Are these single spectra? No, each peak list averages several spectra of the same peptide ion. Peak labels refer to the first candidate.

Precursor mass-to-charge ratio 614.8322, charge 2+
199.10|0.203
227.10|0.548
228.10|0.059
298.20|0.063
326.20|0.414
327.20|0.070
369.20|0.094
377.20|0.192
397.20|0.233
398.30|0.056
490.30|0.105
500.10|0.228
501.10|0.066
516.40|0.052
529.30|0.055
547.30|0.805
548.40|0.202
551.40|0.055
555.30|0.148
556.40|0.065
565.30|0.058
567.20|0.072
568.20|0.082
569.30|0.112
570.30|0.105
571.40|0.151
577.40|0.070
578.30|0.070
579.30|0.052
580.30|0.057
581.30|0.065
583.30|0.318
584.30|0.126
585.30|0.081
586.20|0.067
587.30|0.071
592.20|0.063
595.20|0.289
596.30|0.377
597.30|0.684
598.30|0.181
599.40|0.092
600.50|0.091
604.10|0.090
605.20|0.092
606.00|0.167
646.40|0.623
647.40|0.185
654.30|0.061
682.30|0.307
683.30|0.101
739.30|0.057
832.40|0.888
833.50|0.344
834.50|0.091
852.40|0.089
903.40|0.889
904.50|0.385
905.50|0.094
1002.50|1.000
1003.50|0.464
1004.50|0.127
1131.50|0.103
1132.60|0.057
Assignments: 377.20 = y3 +TEK; 490.30 = y4 +L; 547.30 = y5 +G; 646.40 = y6 +V; 832.40 = y7 +W; 903.40 = y8 +A; 1002.50 = y9 +V; 1131.50 = y10 +E; 227.10 = b2 +PE; 326.20 = b3 +V; 397.20 = b4 +A; 583.30 = b5 +W; 682.30 = b6 +V; 739.30 = b7 +G; 852.40 = b8 +L; 529.30 = y5-18; 565.30 = b5-18; 199.10 = a2; 298.20 = a3; 369.20 = a4; 555.30 = a5; 654.30 = a6; 606.00 = p-18^2; 398.30 = b4 isotope; 548.40 = y5 isotope; 584.30 = b5 isotope; 647.40 = y6 isotope; 683.30 = b6 isotope; 833.50 = y7 isotope; 904.50 = y8 isotope; 1003.50 = y9 isotope; 1132.60 = y10 isotope
Matches: {"PEVAWVGLTEK": "99%"}
PTMs: none | Molecular formula: C57H89N13O17 | Monoisotopic mass: 1227.6499 Da | Backbone bonds with an ion: 8 of 10 | From protein: Dihydrolipoyl dehydrogenase (lpdA, P0A9P0) | Position in protein: 355-365 | Species: Escherichia coli | Stretches of unproven order: T9-K11

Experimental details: The analysed material came from Escherichia coli. For these spectra the fragmentation method was CID. The fragment scans are low resolution (about ±0.5 m/z).